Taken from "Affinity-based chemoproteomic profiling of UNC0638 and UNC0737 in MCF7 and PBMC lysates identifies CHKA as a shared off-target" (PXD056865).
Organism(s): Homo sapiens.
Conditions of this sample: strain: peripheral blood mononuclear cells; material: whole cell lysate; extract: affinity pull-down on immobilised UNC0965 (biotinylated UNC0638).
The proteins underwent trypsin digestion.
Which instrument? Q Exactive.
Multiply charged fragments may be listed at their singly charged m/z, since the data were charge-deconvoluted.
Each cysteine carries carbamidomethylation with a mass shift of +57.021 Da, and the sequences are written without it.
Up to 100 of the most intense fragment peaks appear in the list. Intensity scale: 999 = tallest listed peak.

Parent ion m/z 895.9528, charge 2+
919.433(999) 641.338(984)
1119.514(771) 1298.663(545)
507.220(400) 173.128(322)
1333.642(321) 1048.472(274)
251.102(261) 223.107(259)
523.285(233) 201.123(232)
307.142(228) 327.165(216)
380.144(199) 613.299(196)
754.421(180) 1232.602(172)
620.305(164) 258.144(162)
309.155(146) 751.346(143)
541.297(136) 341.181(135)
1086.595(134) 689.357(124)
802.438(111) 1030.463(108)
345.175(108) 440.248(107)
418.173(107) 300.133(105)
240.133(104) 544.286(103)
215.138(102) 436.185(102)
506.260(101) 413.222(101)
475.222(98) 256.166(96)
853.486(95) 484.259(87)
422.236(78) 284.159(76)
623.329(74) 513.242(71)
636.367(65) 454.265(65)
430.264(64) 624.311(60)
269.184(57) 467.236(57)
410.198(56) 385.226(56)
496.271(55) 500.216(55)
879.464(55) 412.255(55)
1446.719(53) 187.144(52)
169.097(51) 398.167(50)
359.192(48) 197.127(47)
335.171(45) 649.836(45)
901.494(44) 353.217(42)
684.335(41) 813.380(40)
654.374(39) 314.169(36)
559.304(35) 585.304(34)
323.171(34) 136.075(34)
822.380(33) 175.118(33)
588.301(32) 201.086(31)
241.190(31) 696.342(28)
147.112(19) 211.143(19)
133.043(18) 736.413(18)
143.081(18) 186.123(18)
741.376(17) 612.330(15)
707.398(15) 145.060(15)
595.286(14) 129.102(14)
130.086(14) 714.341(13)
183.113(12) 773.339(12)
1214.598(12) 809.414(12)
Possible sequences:
* SLGSLTIAEPAMIAECK, almost certain
Chemical formula: C76H131N19O26S2
Calculated monoisotopic mass: 1789.8954 Da
Error: -2.4 ppm
Share of listed intensity explained: 52%
Bonds covered: 15 of 16
From protein: Platelet-derived growth factor subunit B (PDGFB, P01127)
Position in protein: 82-98
Species: Homo sapiens
Measured neutral mass: 1789.891 Da
Residues the ladder does not order: S1-L2
Fragment assignments:
y1-H2O	129.102
y1-NH3	130.086
immonium C(cam)	133.043
int GS	145.060
y1	147.112
int PA	169.097
a2	173.128
b2-H2O	183.113
int LT-CO	187.144
int LT-H2O	197.127
int AE	201.086
b2	201.123
int LT	215.138
b3-H2O	240.133
b3	258.144
y2	307.142
int IAE	314.169
b4-H2O	327.165
b4	345.175
int GSLT	359.192
int PAMI	413.222
y3-H2O	418.173
y3	436.185
b5-H2O	440.248
int PAMIA	484.259
y4	507.220
b6-H2O	541.297
b6	559.304
int PAMIAE	613.299
y5	620.305
b7-H2O	654.374
y6	751.346
y7	822.380
y8	919.433
y9-H2O	1030.463
y9	1048.472
y10	1119.514
y11-H2O	1214.598
y11	1232.602
y12	1333.642
y13	1446.719